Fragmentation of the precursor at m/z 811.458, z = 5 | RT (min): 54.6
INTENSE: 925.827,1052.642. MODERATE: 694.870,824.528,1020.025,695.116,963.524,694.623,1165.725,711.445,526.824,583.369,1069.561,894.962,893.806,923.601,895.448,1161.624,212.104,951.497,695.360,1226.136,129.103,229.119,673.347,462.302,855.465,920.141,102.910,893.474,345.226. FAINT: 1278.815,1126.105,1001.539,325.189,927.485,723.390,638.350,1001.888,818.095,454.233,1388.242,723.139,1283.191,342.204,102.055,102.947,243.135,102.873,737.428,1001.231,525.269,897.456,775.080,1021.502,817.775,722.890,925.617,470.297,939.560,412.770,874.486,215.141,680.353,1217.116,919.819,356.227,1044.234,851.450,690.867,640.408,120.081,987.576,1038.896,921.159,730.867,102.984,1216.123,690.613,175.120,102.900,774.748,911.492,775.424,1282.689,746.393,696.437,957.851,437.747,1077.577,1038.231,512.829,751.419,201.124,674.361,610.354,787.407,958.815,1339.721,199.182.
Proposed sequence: KVLEIGAIVEILPNLEALVHISQLDTNRVEQASDVAR - 99%
Modifications: none
Chemical formula: C178H302N50O57
Bonds covered: 24 of 36
Species: Nitratidesulfovibrio vulgaris
Neutral mass: 4052.254 Da
Order not fixed by the main ion series: K1-E4, I5-G6, T26-E30, Q31-D34, V35-A36
Ion assignments: Imm-E at 102.055, y1+ at 175.120, int. IS at 201.124, int. PN at 212.104, int. LE-CO at 215.141, int. VE at 229.119, int. LE at 243.135, int. LPN at 325.189, int. VLE at 342.204, y3+ at 345.226, b7++ at 356.227, b8++ at 412.770, int. PNLE at 454.233, b9++ at 462.302, b4+ at 470.297, y14+++ at 525.269, b10++ at 526.824, b11++ at 583.369, b6+ at 640.408, y12++ at 673.347, y18+++ at 680.353, b7+ at 711.445, y13++ at 730.867, y7+ at 746.393, y21+++ at 774.748, y21+++ iso1 at 775.080, y14++ at 787.407, y22+++ at 817.775, b8+ at 824.528, y15++ at 851.450, y23+++ at 855.465, y24+++ at 893.474, y24+++ iso1 at 893.806, y16++ at 894.962, b9+ at 923.601, y25+++ at 925.827, y17++ at 951.497, y26+++ at 963.524, y27+++ at 1001.231, y18++ at 1020.025, y28+++ at 1044.234, b10+ at 1052.642, y19++ at 1069.561, y20++ at 1126.105, y21++ at 1161.624, b11+ at 1165.725, y22++ at 1226.136, b12+ at 1278.815, y23++ at 1282.689, y23++ iso1 at 1283.191, y24++ at 1339.721, y25++ at 1388.242

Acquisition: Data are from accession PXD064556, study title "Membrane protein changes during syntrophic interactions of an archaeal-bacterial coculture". Organisms in this study: Nitratidesulfovibrio vulgaris str. Hildenborough and Methanococcus maripaludis S2. Digest: trypsin. Spectra were recorded on Orbitrap Exploris 480 using HCD fragmentation.